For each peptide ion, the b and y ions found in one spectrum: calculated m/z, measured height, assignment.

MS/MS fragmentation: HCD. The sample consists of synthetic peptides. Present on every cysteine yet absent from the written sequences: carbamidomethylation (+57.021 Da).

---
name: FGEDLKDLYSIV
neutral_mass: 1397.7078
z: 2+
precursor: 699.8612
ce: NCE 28
productMz: [118.0863, 205.0972, 231.1703, 318.2024, 334.1397, 449.1667, 459.7320, 481.2657, 541.2637, 562.2507, 584.7797, 641.3217, 690.3457, 805.3727, 837.4716, 918.4567, 950.5557, 1065.5826, 1081.5200, 1168.5521, 1194.6252, 1251.6467, 1281.6361]
intensity: [20, 15, 60, 11, 11, 14, 2, 4, 6, 29, 34, 4, 7, 7, 7, 23, 4, 5, 33, 100, 3, 3, 10]
annotation: ["y(1)", "b(2)", "y(2)", "y(3)", "b(3)", "b(4)", "b(8)²⁺", "y(4)", "b(9)²⁺", "b(5)", "b(10)²⁺", "b(11)²⁺", "b(6)", "b(7)", "y(7)", "b(8)", "y(8)", "y(9)", "b(9)", "b(10)", "y(10)", "y(11)", "b(11)"]

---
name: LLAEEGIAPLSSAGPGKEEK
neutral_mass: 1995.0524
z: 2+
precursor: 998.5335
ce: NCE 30
productMz: [147.1128, 227.1754, 298.2125, 405.1980, 427.2551, 533.2930, 556.2977, 600.3170, 613.3192, 635.8355, 687.3672, 726.4033, 744.3887, 785.4096, 797.4404, 815.4258, 849.9308, 885.4494, 902.4578, 989.4898, 1102.5739, 1199.6266, 1252.6783, 1270.6637, 1383.7478, 1440.7693, 1569.8119]
intensity: [4, 20, 14, 4, 11, 3, 6, 6, 26, 3, 16, 13, 23, 4, 10, 8, 4, 7, 11, 20, 5, 100, 6, 55, 7, 22, 8]
annotation: ["y(1)", "b(2)", "b(3)", "y(3)", "b(4)", "y(4)", "b(5)", "y(12)²⁺", "b(6)", "y(13)²⁺", "y(6)", "b(7)", "y(7)", "y(16)²⁺", "b(8)", "y(8)", "y(17)²⁺", "y(18)²⁺", "y(9)", "y(10)", "y(11)", "y(12)", "b(13)", "y(13)", "y(14)", "y(15)", "y(16)"]

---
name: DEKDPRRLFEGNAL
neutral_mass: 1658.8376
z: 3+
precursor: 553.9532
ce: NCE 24
productMz: [132.1019, 203.1390, 245.0768, 373.1718, 488.1987, 586.8304, 643.8280, 644.3439, 672.3387, 708.3913, 729.3602, 764.8788]
intensity: [3, 2, 1, 3, 40, 100, 1, 1, 1, 1, 3, 8]
annotation: ["y(1)", "y(2)", "b(2)", "b(3)", "b(4)", "y(10)²⁺", "b(10)²⁺", "y(11)²⁺", "b(11)²⁺", "y(12)²⁺", "b(12)²⁺", "b(13)²⁺"]

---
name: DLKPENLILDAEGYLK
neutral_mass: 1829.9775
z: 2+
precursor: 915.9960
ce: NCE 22
productMz: [147.1128, 260.1969, 357.2133, 480.2816, 583.3086, 609.3243, 680.3614, 697.3515, 704.8696, 737.8930, 786.4012, 795.3883, 801.9405, 810.4356, 842.9432, 858.4825, 908.4724, 923.5197, 1021.5565, 1036.6038, 1134.6405, 1151.6306, 1222.6677, 1248.6835, 1351.7103, 1377.7261, 1408.7318, 1474.7788, 1571.7952, 1684.8793]
intensity: [3, 4, 11, 6, 3, 2, 12, 1, 1, 16, 3, 5, 39, 4, 1, 62, 11, 5, 9, 3, 3, 9, 1, 4, 4, 2, 1, 100, 4, 4]
annotation: ["y(1)", "y(2)", "b(3)", "y(4)", "b(5)", "y(5)", "y(6)", "b(6)", "b(13)²⁺", "y(13)²⁺", "b(14)²⁺", "y(7)", "y(14)²⁺", "b(7)", "b(15)²⁺", "y(15)²⁺", "y(8)", "b(8)", "y(9)", "b(9)", "y(10)", "b(10)", "b(11)", "y(11)", "b(12)", "y(12)", "b(13)", "y(13)", "b(14)", "b(15)"]

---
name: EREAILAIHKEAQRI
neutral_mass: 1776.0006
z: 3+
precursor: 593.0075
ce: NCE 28
productMz: [132.1019, 372.7218, 392.2216, 441.2512, 487.2987, 497.7932, 517.2931, 581.3406, 616.3413, 645.8619, 712.3988, 744.4363, 746.4357, 783.4359, 881.4952, 896.5200]
intensity: [18, 16, 16, 78, 17, 16, 44, 100, 76, 19, 10, 67, 12, 36, 31, 72]
annotation: ["y(1)", "y(6)²⁺", "b(7)²⁺", "y(7)²⁺", "y(4)", "y(8)²⁺", "b(9)²⁺", "b(10)²⁺", "y(5)", "b(11)²⁺", "b(6)", "y(6)", "y(13)²⁺", "b(7)", "y(7)", "b(8)"]

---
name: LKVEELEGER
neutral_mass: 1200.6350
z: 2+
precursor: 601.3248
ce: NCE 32
productMz: [175.1190, 242.1863, 304.1616, 341.2547, 361.1830, 470.2973, 490.2256, 544.7828, 599.3399, 603.3097, 712.4240, 732.3522, 861.3948, 960.4633, 1088.5582]
intensity: [10, 25, 1, 12, 9, 2, 7, 29, 2, 13, 1, 18, 50, 100, 2]
annotation: ["y(1)", "b(2)", "y(2)", "b(3)", "y(3)", "b(4)", "y(4)", "y(9)²⁺", "b(5)", "y(5)", "b(6)", "y(6)", "y(7)", "y(8)", "y(9)"]

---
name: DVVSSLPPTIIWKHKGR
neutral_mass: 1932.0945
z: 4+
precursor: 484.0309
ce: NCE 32
productMz: [175.1190, 215.1026, 232.1404, 249.1508, 314.1711, 360.2354, 406.2379, 412.5839, 444.9348, 462.7800, 497.2943, 519.3220, 569.8458, 601.3192, 618.3722, 625.3893, 666.8986, 723.4406, 766.9567, 810.4727, 811.4686, 924.5526]
intensity: [16, 25, 4, 4, 8, 4, 4, 5, 46, 5, 12, 4, 7, 3, 43, 5, 100, 3, 3, 4, 8, 4]
annotation: ["y(1)", "b(2)", "y(2)", "y(4)²⁺", "b(3)", "y(3)", "y(6)²⁺", "y(10)³⁺", "y(11)³⁺", "y(7)²⁺", "y(4)", "y(8)²⁺", "y(9)²⁺", "b(6)", "y(10)²⁺", "y(5)", "y(11)²⁺", "y(12)²⁺", "y(13)²⁺", "y(14)²⁺", "y(6)", "y(7)"]

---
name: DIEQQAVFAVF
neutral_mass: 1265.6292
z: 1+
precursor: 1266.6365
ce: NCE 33
productMz: [166.0863, 229.1183, 265.1547, 358.1609, 486.2195, 614.2780, 685.3151, 784.3835, 931.4520, 1002.4891, 1101.5575]
intensity: [2, 23, 4, 26, 27, 40, 100, 33, 14, 9, 2]
annotation: ["y(1)", "b(2)", "y(2)", "b(3)", "b(4)", "b(5)", "b(6)", "b(7)", "b(8)", "b(9)", "b(10)"]

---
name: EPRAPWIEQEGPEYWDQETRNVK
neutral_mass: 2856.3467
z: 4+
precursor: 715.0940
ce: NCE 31
productMz: [147.1128, 227.1026, 246.1812, 276.1505, 309.1901, 360.2242, 369.1901, 383.2037, 425.7321, 437.7407, 454.2408, 490.2534, 495.2542, 516.3253, 522.2512, 541.2584, 551.2936, 554.2827, 588.2938, 617.3729, 618.8040, 647.3148, 669.8255, 734.3468, 737.3729, 746.4155, 782.8732, 811.3839, 850.4570, 874.4741, 875.9052, 939.9345, 979.4996, 989.5010, 1004.4557, 1060.9978, 1107.5582, 1175.5803, 1338.6437, 1467.6863, 1564.7390, 1621.7605]
intensity: [13, 19, 5, 2, 1, 3, 3, 4, 9, 4, 8, 7, 7, 5, 12, 4, 3, 7, 20, 13, 4, 1, 31, 11, 80, 9, 45, 100, 40, 21, 43, 20, 18, 17, 28, 4, 4, 17, 7, 2, 1, 2]
annotation: ["y(1)", "b(2)", "y(2)", "b(5)²⁺", "y(5)²⁺", "y(3)", "b(6)²⁺", "b(3)", "b(7)²⁺", "y(7)²⁺", "b(4)", "b(8)²⁺", "y(8)²⁺", "y(4)", "y(12)³⁺", "y(13)³⁺", "b(5)", "b(9)²⁺", "y(9)²⁺", "y(5)", "b(10)²⁺", "b(11)²⁺", "y(10)²⁺", "y(11)²⁺", "b(6)", "y(6)", "y(12)²⁺", "y(13)²⁺", "b(7)", "y(7)", "y(14)²⁺", "y(15)²⁺", "b(8)", "y(8)", "y(16)²⁺", "y(17)²⁺", "b(9)", "y(9)", "y(10)", "y(11)", "y(12)", "y(13)"]

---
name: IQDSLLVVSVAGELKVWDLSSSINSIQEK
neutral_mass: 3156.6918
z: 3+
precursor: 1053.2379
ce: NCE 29
productMz: [147.1128, 242.1499, 357.1768, 404.2140, 444.2089, 557.2930, 604.3301, 670.3770, 718.3730, 831.4570, 867.4570, 918.4891, 1005.5211, 1017.0311, 1052.5497, 1092.5531, 1145.5999, 1195.1342, 1205.6372, 1244.6683, 1301.2103, 1320.6642, 1458.7819, 1506.7434]
intensity: [27, 100, 48, 34, 61, 59, 27, 29, 43, 32, 24, 50, 58, 37, 66, 56, 85, 94, 93, 87, 59, 67, 74, 65]
annotation: ["y(1)", "b(2)", "b(3)", "y(3)", "b(4)", "b(5)", "y(5)", "b(6)", "y(6)", "y(7)", "y(15)²⁺", "y(8)", "y(9)", "y(18)²⁺", "y(19)²⁺", "y(10)", "y(21)²⁺", "y(22)²⁺", "y(11)", "y(23)²⁺", "y(24)²⁺", "y(12)", "y(27)²⁺", "y(13)"]

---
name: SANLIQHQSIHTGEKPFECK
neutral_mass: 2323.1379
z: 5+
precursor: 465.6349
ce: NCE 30
productMz: [147.1128, 159.0764, 273.1194, 307.1435, 340.6573, 386.2034, 404.7047, 411.5291, 436.1860, 449.2238, 478.2345, 497.7368, 548.2606, 566.6070, 583.2545, 609.2932, 616.7900, 630.3270, 646.9879, 673.3321, 673.3412, 680.3073, 684.6826, 716.8481, 722.6968, 780.8774, 808.4022, 849.4069, 913.4362, 937.4448, 994.4662, 1095.5139, 1232.5729]
intensity: [22, 83, 12, 67, 40, 8, 8, 17, 11, 8, 3, 10, 46, 100, 23, 14, 30, 3, 53, 7, 7, 87, 17, 18, 3, 22, 11, 48, 4, 3, 15, 15, 3]
annotation: ["y(1)", "b(2)", "b(3)", "y(2)", "y(5)²⁺", "b(4)", "y(6)²⁺", "y(10)³⁺", "y(3)", "y(11)³⁺", "y(12)³⁺", "y(8)²⁺", "y(9)²⁺", "y(14)³⁺", "y(4)", "y(15)³⁺", "y(10)²⁺", "b(17)³⁺", "y(16)³⁺", "y(11)²⁺", "b(18)³⁺", "y(5)", "y(17)³⁺", "y(12)²⁺", "y(18)³⁺", "y(13)²⁺", "y(6)", "y(14)²⁺", "y(15)²⁺", "y(7)", "y(8)", "y(9)", "y(10)"]

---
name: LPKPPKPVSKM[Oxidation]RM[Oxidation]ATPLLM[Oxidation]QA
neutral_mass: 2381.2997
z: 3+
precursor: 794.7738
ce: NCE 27
productMz: [211.1441, 218.1135, 339.2391, 365.1489, 436.2918, 478.2330, 536.8475, 688.3698, 761.9335, 797.4520, 847.9758, 896.5023, 953.0443, 974.0148, 1009.5863, 1022.5413, 1083.1040, 1086.5887]
intensity: [16, 43, 28, 49, 2, 11, 3, 28, 3, 3, 38, 3, 60, 4, 100, 50, 81, 9]
annotation: ["b(2)", "y(2)", "b(3)", "y(3)", "b(4)", "y(4)", "b(10)²⁺", "y(6)", "b(13)²⁺", "b(14)²⁺", "b(15)²⁺", "b(16)²⁺", "b(17)²⁺", "y(17)²⁺", "b(18)²⁺", "y(18)²⁺", "b(19)²⁺", "y(19)²⁺"]